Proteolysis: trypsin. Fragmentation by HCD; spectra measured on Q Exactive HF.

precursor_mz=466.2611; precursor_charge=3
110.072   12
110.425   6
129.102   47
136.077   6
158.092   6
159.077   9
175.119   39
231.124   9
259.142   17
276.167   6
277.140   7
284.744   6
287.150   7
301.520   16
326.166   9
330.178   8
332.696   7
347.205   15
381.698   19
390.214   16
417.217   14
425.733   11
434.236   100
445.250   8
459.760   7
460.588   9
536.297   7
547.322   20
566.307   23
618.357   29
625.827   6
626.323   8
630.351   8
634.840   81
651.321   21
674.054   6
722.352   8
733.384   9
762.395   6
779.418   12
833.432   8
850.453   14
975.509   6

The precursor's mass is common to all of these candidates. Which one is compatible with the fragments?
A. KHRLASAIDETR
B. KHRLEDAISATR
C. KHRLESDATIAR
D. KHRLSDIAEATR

B, KHRLEDAISATR. The matched b and y ions number 6 for A, 15 for B, 6 for C and 6 for D.

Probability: 0.99
Assigned peaks: 175.119 -> y1 | 276.167 -> y2 | 347.205 -> y3 | 434.236 -> y4 | 547.322 -> y5 | 618.357 -> y6 | 733.384 -> y7 | 975.509 -> y9 | 566.307 -> y10^2+ | 634.840 -> y11^2+ | 332.696 -> b5^2+ | 779.418 -> b6 | 390.214 -> b6^2+ | 850.453 -> b7 | 425.733 -> b7^2+ | 158.092 -> y1-NH3 | 259.142 -> y2-NH3 | 330.178 -> y3-NH3 | 625.827 -> y11-H2O^2+ | 626.323 -> y11-NH3^2+ | 762.395 -> b6-NH3 | 381.698 -> b6-NH3^2+ | 833.432 -> b7-NH3 | 460.588 -> parent-NH3^3+ | 159.077 -> internal SA | 536.297 -> internal HRLE | 110.072 -> Imm-H